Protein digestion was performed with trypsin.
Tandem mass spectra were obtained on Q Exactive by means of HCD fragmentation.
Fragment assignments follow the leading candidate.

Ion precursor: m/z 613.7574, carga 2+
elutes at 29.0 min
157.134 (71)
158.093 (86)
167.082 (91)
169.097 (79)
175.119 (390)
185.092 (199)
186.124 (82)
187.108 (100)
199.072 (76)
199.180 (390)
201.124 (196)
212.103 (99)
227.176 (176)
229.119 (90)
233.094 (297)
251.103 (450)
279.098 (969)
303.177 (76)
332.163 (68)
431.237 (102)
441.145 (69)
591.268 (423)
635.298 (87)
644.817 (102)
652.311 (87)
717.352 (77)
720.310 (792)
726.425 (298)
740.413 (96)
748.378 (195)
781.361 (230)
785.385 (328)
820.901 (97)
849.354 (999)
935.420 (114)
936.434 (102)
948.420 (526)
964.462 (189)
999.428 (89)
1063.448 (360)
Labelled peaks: 158.093 (y1-NH3) | 175.119 (y1) | 201.124 (int VE-CO) | 229.119 (int VE) | 251.103 (a2) | 279.098 (b2) | 303.177 (y2) | 431.237 (y3) | 591.268 (y4) | 720.310 (y5) | 849.354 (y6) | 948.420 (y7) | 1063.448 (y8)
Possible peptides:
1) YDVEEC(cam)QQR	very strong, 99%
Mods: carbamidomethylation on C6
Calculated mass: 1225.5034 Da
Error: -2.5 ppm
Cleavages seen: 8 of 8
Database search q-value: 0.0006
Order not shown by the fragments: none